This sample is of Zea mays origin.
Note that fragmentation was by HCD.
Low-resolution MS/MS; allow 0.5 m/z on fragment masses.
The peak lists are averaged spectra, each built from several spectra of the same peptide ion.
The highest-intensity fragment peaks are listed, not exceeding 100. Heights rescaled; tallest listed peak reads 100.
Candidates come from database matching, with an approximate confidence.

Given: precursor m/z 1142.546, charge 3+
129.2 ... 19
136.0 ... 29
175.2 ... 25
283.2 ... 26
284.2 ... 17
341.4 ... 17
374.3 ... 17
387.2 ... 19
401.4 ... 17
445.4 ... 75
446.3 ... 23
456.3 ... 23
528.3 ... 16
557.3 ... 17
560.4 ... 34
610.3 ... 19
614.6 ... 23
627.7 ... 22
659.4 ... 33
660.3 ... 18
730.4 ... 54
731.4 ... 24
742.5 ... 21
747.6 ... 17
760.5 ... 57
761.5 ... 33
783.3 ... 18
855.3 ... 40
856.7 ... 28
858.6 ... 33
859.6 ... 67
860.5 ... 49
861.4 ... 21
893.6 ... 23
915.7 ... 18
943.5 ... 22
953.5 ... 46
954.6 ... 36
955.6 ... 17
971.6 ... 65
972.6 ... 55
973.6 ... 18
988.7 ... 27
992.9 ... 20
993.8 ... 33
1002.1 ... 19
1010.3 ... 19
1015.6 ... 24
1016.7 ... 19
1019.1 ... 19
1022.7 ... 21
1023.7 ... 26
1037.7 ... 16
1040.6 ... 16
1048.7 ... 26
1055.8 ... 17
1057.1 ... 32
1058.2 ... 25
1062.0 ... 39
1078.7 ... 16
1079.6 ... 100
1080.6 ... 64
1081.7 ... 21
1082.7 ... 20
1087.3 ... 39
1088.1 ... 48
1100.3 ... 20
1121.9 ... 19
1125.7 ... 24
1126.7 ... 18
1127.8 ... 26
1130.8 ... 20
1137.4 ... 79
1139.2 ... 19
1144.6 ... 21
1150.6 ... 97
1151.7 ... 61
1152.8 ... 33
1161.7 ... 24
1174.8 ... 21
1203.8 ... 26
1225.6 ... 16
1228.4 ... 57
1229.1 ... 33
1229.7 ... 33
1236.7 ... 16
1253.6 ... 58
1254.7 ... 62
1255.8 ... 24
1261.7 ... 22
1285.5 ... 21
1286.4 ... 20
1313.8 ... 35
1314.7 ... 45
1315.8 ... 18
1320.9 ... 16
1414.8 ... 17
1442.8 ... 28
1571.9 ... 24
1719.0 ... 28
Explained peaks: 136.0: immonium Y, 175.2: y_1, 374.3: y_4, 445.4: y_5, 446.3: y_5 isotope, 560.4: y_6, 659.4: y_7, 660.3: y_7 isotope, 730.4: b_6, 731.4: b_6 isotope, 760.5: y_8, 761.5: y_8 isotope, 855.3: b_16++, 858.6: b_7, 859.6: y_9, 953.5: b_8-H2O, 971.6: b_8, 1022.7: y_10, 1057.1: b_19++, 1079.6: y_11, 1080.6: y_11 isotope, 1087.3: y_21++, 1125.7: b_10, 1126.7: b_10 isotope, 1150.6: y_12, 1151.7: y_12 isotope, 1225.6: a_11, 1228.4: y_24++, 1236.7: b_11-NH3, 1253.6: b_11, 1313.8: y_13
Candidate: EDDRVDKLPGQPSGVDFEQYAGYVTVDAAAGR, 99%
Modified residues: none | Molecular formula: C148H225N41O53 | Calculated mass: 3424.6171 Da | Explained intensity: 43% | Backbone bonds with an ion: 17 of 31